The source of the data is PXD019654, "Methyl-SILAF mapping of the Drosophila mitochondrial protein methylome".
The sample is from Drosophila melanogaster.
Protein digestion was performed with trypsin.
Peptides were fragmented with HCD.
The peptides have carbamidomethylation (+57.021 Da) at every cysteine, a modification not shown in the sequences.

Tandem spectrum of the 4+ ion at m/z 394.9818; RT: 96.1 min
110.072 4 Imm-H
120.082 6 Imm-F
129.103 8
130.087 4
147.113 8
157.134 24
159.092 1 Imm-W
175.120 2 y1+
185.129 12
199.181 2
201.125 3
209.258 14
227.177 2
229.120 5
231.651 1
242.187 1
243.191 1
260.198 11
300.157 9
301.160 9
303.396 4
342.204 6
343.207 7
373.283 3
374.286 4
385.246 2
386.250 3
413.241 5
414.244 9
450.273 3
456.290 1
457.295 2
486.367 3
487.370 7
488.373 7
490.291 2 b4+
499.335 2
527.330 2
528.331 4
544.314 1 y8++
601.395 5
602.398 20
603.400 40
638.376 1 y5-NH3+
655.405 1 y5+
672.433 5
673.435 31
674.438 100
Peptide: RVPHFWVPNLRR
Chance of being right: 90%
Modifications: none | Formula: C74H113N25O14 | Theoretical neutral mass: 1575.8899 Da | Intensity explained: 5% | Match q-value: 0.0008 | Protein: Large ribosomal subunit protein bL28m (mRpL28, Q9VMX0) | Protein positions: 105-116 | Organism: Drosophila melanogaster